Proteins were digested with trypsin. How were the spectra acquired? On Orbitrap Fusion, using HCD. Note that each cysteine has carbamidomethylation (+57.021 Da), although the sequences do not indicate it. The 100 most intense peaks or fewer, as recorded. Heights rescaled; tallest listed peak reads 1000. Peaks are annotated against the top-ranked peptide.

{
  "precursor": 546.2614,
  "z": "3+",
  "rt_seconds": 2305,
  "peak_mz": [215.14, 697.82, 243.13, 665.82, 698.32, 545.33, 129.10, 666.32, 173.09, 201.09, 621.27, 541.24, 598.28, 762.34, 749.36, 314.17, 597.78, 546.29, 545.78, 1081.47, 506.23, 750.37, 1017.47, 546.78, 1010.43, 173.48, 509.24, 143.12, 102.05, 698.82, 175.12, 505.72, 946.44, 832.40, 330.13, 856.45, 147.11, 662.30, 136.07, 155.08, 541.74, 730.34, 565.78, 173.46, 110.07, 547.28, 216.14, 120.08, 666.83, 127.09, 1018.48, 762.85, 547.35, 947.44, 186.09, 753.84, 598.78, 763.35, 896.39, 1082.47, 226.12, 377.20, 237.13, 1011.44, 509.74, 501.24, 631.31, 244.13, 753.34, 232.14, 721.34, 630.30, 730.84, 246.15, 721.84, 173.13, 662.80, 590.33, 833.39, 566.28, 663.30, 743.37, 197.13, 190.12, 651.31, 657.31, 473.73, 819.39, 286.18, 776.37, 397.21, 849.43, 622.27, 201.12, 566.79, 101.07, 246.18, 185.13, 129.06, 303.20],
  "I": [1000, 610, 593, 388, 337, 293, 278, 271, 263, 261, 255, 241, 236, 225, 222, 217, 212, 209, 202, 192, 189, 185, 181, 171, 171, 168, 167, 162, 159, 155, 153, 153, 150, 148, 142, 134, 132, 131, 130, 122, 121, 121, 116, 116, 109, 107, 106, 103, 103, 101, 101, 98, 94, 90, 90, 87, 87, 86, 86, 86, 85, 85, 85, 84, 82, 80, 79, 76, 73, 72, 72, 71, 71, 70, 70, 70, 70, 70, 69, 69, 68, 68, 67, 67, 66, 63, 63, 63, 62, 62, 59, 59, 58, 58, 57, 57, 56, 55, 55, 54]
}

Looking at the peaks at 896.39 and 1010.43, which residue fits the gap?
The separation is 114.04, consistent with asparagine (N) at residue mass 114.04.

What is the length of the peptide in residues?
The peptide has 14 residues.

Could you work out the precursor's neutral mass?
Applying (m/z − 1.00728) × 3 yields 1635.762 Da.

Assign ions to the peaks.
y1 = 175.12 | y2 = 246.15 | y3 = 377.20 | y4 = 506.23 | y5 = 621.27 | y6 = 749.36 | y7 = 896.39 | y8 = 1010.43 | y8²⁺ = 505.72 | y9 = 1081.47 | y9²⁺ = 541.24 | y10²⁺ = 597.78 | y11²⁺ = 662.30 | y12²⁺ = 697.82 | y13²⁺ = 762.34 | b2 = 243.13 | b3 = 314.17 | y7-CH4SO = 832.40 | y8-CH4SO = 946.44 | y9-CH4SO = 1017.47 | y9-CH4SO²⁺ = 509.24 | y10-CH4SO²⁺ = 565.78 | y11-CH4SO²⁺ = 630.30 | y12-CH4SO²⁺ = 665.82 | y13-CH4SO²⁺ = 730.34 | y13-H2O²⁺ = 753.34 | a2 = 215.14 | a3 = 286.18 | internal EA-CO = 173.09 | internal IA = 185.13 | internal AN = 186.09 | internal EA = 201.09 | internal EAE = 330.13 | imm(E) = 102.05 | a2 isotope = 216.14 | b2 isotope = 244.13 | y9-CH4SO²⁺ isotope = 509.74 | y9²⁺ isotope = 541.74 | y10-CH4SO²⁺ isotope = 566.28 | y10-CH4SO²⁺ 2nd isotope = 566.79 | y10²⁺ isotope = 598.28 | y10²⁺ 2nd isotope = 598.78 | y5 isotope = 622.27 | y12-CH4SO²⁺ isotope = 666.32 | y12-CH4SO²⁺ 2nd isotope = 666.83 | y12²⁺ isotope = 698.32 | y12²⁺ 2nd isotope = 698.82 | y13-CH4SO²⁺ isotope = 730.84 | y13-H2O²⁺ isotope = 753.84 | y13²⁺ isotope = 762.85 | y13²⁺ 2nd isotope = 763.35 | y8-CH4SO isotope = 947.44 | y8 isotope = 1011.44 | y9-CH4SO isotope = 1018.48 | y9 isotope = 1082.47

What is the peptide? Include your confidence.
LEAEIANM[Oxidation]KDEMAR (0.99)

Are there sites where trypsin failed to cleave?
1 altogether: after K9.

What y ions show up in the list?
y1, y2, y3, y4, y5, y6, y7, y8, y9, y10, y11, y12 and y13.

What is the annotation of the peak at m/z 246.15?
The signal at m/z 246.15 is annotated y2: the last 2 residues (AR), charge 1+.

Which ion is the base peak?
At m/z 215.14 the ion is a2, which denotes the first 2 residues (LE), charge 1+, minus CO.